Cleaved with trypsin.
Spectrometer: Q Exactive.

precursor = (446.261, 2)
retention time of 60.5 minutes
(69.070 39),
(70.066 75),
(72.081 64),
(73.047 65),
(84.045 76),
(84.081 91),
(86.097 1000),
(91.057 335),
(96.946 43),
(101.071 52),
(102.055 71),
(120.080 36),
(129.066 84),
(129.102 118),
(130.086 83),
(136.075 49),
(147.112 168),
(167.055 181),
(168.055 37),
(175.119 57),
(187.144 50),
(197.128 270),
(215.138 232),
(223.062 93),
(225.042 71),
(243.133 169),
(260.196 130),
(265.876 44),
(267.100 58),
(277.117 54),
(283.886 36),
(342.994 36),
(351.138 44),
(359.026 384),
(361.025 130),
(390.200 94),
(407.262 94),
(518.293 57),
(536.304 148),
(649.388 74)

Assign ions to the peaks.
y1 +K 147.112
y2 +L 260.196
y3 +F 407.262
y4 +E 536.304
y5 +I 649.388
b2 +EI 243.133
y1-H2O 129.102
y1-NH3 130.086
y4-H2O 518.293
a1 102.055
a2 215.138
internal-EF 277.117
internal-IEF 390.200
imm. E-H2O 84.045
imm. K-NH3 84.081
imm. L/I 86.097
imm. F 120.080

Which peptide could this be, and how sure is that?
EIIEFLK (confidence 99%)

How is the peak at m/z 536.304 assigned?
m/z 536.304 = y4; the last 4 residues (EFLK), charge 1+.

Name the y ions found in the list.
y1, y2, y3, y4 and y5.

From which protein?
ATP-dependent zinc metalloprotease FtsH (ftsH, A0A0K2GB75), residues 168 to 174.